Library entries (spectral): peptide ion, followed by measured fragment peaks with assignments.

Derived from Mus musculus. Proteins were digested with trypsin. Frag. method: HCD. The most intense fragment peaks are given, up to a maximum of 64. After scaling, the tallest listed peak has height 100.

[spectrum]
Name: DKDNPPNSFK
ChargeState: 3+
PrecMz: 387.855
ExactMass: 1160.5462
  Peak m/z    rel_int        Ion
    56.050          5
    60.045          4     imm(S)
    61.011          3
    70.066        100     imm(P)
    72.081         15
    84.045          7
    84.081         48 imm(K-NH3)
    86.097         39
    88.040          7         a1
   101.108          3     imm(K)
   102.055          6
   104.053         33
   110.072         69
   120.081         10     imm(F)
   129.055          4
   129.102         65     y1-H2O
   130.086         37     y1-NH3
   136.076          9
   143.118          5
   147.113         51         y1
   157.097          7
   159.092          3
   171.113          3
   175.119         11
   181.108          3
   185.092          4
   207.113          6
   207.760          8
   207.772         13
   212.103          4
   226.119          5     b2-H2O
   229.118          4
   244.129          2         b2
   253.093         22
   254.112          3
   263.119          5
   270.648          2
   278.153         11
   285.009          4
   294.181          4         y2
   299.135          5   int(PNS)
   303.295          9
   341.146          8     b3-H2O
   343.694          5
   345.184          8       y6++
   347.204          2
   348.167          8
   355.070         19
   359.156          7         b3
   366.177         23
   369.141          5
   381.212          6         y3
   409.193          4
   428.176          6
   456.173         10     b4-NH3
   469.222          7
   473.198         12         b4
   476.247          5
   495.256          9         y4
   497.218         21
   589.332          6
   592.310         10         y5
   593.301          4
   637.303          5
ID confidence: 99%

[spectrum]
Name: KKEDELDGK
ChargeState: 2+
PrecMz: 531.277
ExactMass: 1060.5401
  Peak m/z    rel_int        Ion
   140.415          3
   143.974          3
   147.112         17         y1
   152.443          3
   158.963         13
   159.518          3
   161.325          3
   164.920          5
   171.586          3
   175.118          4
   178.222         19
   178.232         19
   183.911          4
   186.123          8     y2-H2O
   204.134        100         y2
   222.159          4
   231.004         15
   240.171          5     b2-NH3
   249.014          5
   257.197         15         b2
   258.010          4
   281.972          4
   282.833          4
   298.921          5
   319.160          8         y3
   343.002          5
   394.904          7
   430.883          8
   432.245          8         y4
   441.224          5
   457.718         15
   466.726          5
   467.184          6
   467.229         32       y8++
   489.731          5
   499.185          8
   501.265          6         b4
   513.764          4
   522.271         41 precursor-H2O++
   522.765         94 precursor-NH3++
   561.287         20         y5
   630.306          7         b5
   676.314         21         y6
   678.826          5
   687.829          5
   730.323          7
   787.345         17     y7-H2O
   805.357         91         y7
   825.983          5
   841.392          7     b7-NH3
   858.420         92         b7
   915.437         22         b8
   933.451         95         y8
ID confidence: 99%

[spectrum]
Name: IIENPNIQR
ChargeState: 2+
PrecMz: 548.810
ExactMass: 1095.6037
  Peak m/z    rel_int        Ion
   147.113         10
   175.119          9         y1
   178.227          3
   183.113          3
   199.180         60         a2
   204.134          3
   215.139          5 int(IE-CO)
   226.082          3 int(EN-H2O)
   227.175         23         b2
   235.119          5
   242.150          4    int(IQ)
   243.134          7    int(IE)
   244.093          4    int(EN)
   247.111          3
   260.197          3
   292.679          3
   301.188          4
   302.098          4
   303.178          5         y2
   314.182          9       y5++
   329.182          3
   335.175          3
   336.178          5
   356.217          5         b3
   357.176          3   int(IEN)
   472.747          5
   491.740          6
   499.752          3
   513.278          8     y4-NH3
   516.740          3
   517.275          3
   521.274         14
   530.308          3         y4
   542.622          5
   543.288          4
   584.352          5
   587.316          3
   612.346         10
   626.362          3
   627.358         50         y5
   641.821          6
   670.337          3
   682.304          5
   683.342          7
   692.347          4
   741.401         36         y6
   756.406          4
   759.419          3
   760.420          4
   795.389          8
   818.380          3
   837.457          5
   847.437          4
   852.434          5     y7-H2O
   853.423          5     y7-NH3
   861.445          4
   867.442          3
   869.377          4
   870.443        100         y7
   881.410          5
   884.466          3
   944.495          3
   983.526         13         y8
  1017.518          3
ID confidence: 99%

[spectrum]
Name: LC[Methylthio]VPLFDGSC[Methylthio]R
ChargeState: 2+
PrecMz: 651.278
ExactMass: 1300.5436
  Peak m/z    rel_int        Ion
   147.113          3
   159.092          3
   167.055          5
   169.134          3 int(VP-CO)
   175.119          3         y1
   178.221          2
   178.230          5
   183.113          1
   183.149         14 int(PL-CO)
   187.090          3
   197.129          2    int(VP)
   199.180          1
   201.123          3
   211.144         12    int(PL)
   225.043          6
   229.118          3
   233.165          3
   235.093         30         a2
   239.095         15
   243.134          1
   249.160          3
   250.118          3
   258.145          3
   261.156          7
   263.088         49         b2
   265.105         29
   277.155          1
   278.114          5
   282.181          4
   285.010          3
   299.062          6
   307.117          8
   316.130          1
   355.070         18
   359.028         55
   362.157          4         b3
   373.150          1
   374.240          5
   391.198          4
   409.092          5
   418.995          4
   429.089         24
   468.169         16         y4
   470.704         38       y8++
   471.757          1
   473.240          2  int(PLFD)
   520.238          4       y9++
   537.275          3
   552.278          2
   583.197          8         y5
   634.320          5
   730.264         32         y6
   831.464          5
   843.349         13         y7
   845.449          3
   918.980          2
   929.580          1
   940.401        100         y8
   942.506          6
  1025.542          6
  1039.468          8         y9
  1073.544          3
  1188.464          3        y10
  1188.589          2
ID confidence: 99%